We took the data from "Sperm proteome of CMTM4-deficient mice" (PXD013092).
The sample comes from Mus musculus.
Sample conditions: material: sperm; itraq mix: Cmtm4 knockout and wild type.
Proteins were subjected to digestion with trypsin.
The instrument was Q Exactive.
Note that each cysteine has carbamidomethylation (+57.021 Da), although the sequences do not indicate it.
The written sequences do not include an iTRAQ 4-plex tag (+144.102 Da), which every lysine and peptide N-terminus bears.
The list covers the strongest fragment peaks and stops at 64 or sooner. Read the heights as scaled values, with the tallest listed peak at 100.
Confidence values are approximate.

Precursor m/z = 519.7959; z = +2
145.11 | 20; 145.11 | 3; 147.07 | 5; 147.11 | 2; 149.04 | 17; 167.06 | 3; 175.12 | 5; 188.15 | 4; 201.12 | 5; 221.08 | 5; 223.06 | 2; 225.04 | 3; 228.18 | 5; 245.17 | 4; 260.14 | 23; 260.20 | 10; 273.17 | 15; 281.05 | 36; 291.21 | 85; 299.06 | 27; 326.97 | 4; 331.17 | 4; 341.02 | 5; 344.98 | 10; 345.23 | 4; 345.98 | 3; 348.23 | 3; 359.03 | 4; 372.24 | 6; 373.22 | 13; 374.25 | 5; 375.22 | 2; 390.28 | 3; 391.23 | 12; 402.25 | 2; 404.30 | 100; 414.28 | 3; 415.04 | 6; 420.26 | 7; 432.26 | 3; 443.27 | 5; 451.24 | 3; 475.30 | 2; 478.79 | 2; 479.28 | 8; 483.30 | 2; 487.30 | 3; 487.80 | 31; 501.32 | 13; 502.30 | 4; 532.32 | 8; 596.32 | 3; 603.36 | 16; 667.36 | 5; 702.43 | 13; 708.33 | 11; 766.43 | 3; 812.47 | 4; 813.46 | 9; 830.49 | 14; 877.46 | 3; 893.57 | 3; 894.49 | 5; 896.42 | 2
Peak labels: {"145.11": "intact tag", "245.17": "a1+", "273.17": "b1+", "291.21": "y1+", "372.24": "b2+", "374.25": "y2-CH4SO+", "443.27": "b3+", "475.30": "y3-CH4SO+", "487.80": "prec-CH4SO++", "532.32": "y4-CH4SO+", "596.32": "y4+", "603.36": "y5-CH4SO+", "667.36": "y5+", "702.43": "y6-CH4SO+", "766.43": "y6+"}
Top hit: QVAGTM[Oxidation]K [99%]
Modifications: oxidation on M6
Molecular formula: C38[13C]6H79N11[15N]2O13S
Intensity explained: 34%
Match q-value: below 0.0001
Species: Mus musculus
Neutral mass: 1037.577 Da